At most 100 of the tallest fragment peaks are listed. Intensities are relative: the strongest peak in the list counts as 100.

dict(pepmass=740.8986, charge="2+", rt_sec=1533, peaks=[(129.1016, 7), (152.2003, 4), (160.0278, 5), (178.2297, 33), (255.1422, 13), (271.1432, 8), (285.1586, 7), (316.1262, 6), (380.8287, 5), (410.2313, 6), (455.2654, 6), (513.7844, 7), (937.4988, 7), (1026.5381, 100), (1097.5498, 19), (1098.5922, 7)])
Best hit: VGNLAPADVAANAAAR (prob. 60%)
Neutral mass: 1479.783 Da
Marked peaks: 129.1016 -> a2+ | 271.1432 -> b3+ | 455.2654 -> b5+ | 1026.5381 -> y11+ | 1097.5498 -> y12+

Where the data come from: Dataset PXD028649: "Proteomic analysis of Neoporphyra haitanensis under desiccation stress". Sample organism: Pyropia haitanensis. For digestion, trypsin was used. For these measurements the instrument was Orbitrap Fusion Lumos and fragmentation was done by HCD.